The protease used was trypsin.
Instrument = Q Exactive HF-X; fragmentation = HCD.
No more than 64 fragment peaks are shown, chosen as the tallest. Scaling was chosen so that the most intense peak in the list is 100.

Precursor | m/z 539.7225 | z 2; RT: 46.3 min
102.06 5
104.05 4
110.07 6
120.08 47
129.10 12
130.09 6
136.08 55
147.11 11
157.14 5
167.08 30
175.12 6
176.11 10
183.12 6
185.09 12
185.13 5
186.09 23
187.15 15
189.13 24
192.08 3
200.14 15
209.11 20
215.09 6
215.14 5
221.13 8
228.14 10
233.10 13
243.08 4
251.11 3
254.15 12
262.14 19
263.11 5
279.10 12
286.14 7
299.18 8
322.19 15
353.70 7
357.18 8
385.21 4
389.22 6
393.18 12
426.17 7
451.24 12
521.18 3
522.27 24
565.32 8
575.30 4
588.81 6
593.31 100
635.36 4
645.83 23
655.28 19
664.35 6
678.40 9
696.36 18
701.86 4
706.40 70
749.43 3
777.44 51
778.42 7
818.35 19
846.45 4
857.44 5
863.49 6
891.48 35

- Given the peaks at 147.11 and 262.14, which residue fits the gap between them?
  A difference of 115.03 is observed; it matches aspartate (D), residue mass 115.03.

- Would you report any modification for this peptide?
  No.

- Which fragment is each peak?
  147.11 is y1; 262.14 is y2; 393.18 is y3; 655.28 is y5; 818.35 is y6; 129.10 is y1-H2O; 130.09 is y1-NH3; 243.08 is b2-H2O; 521.18 is b4-H2O; 102.06 is a1; 233.10 is a2; 426.17 is internal YDF; 104.05 is imm(M); 120.08 is imm(F); 136.08 is imm(Y)

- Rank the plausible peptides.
  EMYDFMDK (confidence 0.99)
Another precursor seems to contribute: AHLEAAIANLG (2+, m/z 540.30): 189.13 is y2; 209.11 is b2; 322.19 is b3; 451.24 is b4; 522.27 is b5; 593.31 is b6; 706.40 is b7; 777.44 is b8; 891.48 is b9